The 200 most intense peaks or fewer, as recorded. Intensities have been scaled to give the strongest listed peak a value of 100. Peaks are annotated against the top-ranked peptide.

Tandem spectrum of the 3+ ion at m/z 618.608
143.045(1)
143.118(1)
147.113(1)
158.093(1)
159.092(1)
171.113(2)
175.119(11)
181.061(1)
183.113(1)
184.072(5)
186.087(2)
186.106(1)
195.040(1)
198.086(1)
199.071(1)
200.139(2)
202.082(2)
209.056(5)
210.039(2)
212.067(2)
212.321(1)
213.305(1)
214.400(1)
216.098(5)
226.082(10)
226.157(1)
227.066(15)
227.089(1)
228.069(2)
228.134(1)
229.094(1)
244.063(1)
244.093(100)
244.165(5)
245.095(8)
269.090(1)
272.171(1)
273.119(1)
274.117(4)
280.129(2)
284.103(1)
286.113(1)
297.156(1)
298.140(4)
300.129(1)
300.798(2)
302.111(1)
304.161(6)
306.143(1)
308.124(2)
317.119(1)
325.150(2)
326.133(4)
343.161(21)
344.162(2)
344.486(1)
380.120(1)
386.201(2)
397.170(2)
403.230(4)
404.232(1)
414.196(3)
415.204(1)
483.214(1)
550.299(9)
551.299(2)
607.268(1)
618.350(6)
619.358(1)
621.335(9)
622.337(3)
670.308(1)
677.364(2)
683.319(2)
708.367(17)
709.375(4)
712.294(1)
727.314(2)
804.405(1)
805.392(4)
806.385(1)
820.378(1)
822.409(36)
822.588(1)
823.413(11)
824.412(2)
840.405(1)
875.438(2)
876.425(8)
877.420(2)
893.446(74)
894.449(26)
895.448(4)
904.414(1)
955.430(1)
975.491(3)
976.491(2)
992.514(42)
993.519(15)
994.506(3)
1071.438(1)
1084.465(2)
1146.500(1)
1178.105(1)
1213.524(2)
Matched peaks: y1 (147.113); y2 (244.165); y5 (670.308); y6 (727.314); y7 (840.405); y8 (955.430); y9 (1084.465); y10 (1213.524); y10++ (607.268); b2 (229.094); b3 (286.113); y2-H2O (226.157); y7-H2O (822.409); b2-NH3 (212.067); b3-NH3 (269.090); y7-H2O M+1 (823.413); y7-H2O M+2 (824.412)
First choice: NNGQNLEEDLGHC(cam)EPK (fairly high)
Share of listed intensity explained: 12% | Bond coverage: 10 of 15 | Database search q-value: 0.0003 | From protein: GrpE protein homolog 1, mitochondrial (Grpel1, P97576) | Location: 35-50 | Protein's organism: Rattus norvegicus

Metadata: This one is from Rattus norvegicus. Recorded for this sample: strain: Sprague-Dawley; material: liver; treatment: none (standard diet alone); dose: 0 mg/kg body weight; medium: standard diet; time: 12 weeks. Digestion was done with trypsin. Peptides were fragmented with HCD and the spectra were recorded on Q Exactive.